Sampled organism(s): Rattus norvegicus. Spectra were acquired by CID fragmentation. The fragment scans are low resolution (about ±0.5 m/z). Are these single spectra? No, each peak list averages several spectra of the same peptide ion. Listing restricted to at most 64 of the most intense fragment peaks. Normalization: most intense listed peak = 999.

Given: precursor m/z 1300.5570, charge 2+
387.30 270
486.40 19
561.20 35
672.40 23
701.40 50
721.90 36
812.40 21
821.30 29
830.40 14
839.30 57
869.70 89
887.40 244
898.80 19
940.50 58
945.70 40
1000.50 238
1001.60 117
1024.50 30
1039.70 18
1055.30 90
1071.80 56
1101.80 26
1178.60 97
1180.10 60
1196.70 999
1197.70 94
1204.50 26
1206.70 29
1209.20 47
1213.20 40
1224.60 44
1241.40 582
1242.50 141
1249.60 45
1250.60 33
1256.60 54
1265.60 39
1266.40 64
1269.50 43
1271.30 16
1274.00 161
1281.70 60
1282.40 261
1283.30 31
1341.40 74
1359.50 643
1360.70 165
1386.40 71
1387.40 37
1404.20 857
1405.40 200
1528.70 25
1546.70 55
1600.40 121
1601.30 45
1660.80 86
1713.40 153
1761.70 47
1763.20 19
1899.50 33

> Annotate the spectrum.
y3: 387.30
y4: 486.40
y6: 701.40
y7: 830.40
y8: 887.40
y9: 1000.50
y11: 1196.70
y12: 1359.50
y14: 1660.80
y15: 1761.70
b5: 561.20
b7: 839.30
b8: 940.50
b9: 1055.30
b10: 1241.40
b11: 1404.20
b13: 1600.40
b14: 1713.40
y7-H2O: 812.40
y11-H2O: 1178.60
y13-NH3: 1528.70
b7-H2O: 821.30
b11-H2O: 1386.40
y9+i: 1001.60
y11+i: 1197.70
b10+i: 1242.50
y12+i: 1360.70
b11-H2O+i: 1387.40
b13+i: 1601.30

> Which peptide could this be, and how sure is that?
C[Pyro-carbamidomethyl]C[Carbamidomethyl]GVTDYTDWYPVLGENTVPDR
Estimated confidence: 0.99

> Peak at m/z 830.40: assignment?
The peak at m/z 830.40 is the ion y7, which here means the last 7 residues (ENTVPDR), charge 1+.

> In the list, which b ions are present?
b5, b7, b8, b9, b10, b11, b13 and b14.

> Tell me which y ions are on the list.
y3, y4, y6, y7, y8, y9, y11, y12, y14 and y15.